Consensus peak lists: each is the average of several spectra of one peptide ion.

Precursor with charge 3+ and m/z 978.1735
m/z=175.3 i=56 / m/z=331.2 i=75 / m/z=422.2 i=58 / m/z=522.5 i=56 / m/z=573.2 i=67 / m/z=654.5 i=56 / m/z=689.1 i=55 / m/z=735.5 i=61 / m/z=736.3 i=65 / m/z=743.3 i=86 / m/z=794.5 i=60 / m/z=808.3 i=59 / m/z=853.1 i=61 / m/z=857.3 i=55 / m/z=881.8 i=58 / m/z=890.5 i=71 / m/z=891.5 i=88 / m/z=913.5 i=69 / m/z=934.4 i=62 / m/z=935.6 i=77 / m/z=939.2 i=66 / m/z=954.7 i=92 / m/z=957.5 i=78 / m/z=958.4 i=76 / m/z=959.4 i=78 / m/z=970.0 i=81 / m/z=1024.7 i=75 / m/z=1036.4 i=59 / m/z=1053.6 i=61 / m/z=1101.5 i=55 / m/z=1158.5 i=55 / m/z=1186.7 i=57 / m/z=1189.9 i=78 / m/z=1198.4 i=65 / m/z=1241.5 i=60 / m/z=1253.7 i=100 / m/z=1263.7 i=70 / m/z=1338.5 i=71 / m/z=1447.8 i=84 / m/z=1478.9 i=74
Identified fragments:
mz,ion
331.2,y3
890.5,y8
1053.6,y9
743.3,b6
957.5,b8
Candidates, best first:
1) SQHC[Methylthio]LQLTPILESLAAQYNGQFILAK (confidence 0.60)

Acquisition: The biological source of the sample is Escherichia coli. Fragmentation by HCD. Fragment tolerance: 0.5 m/z.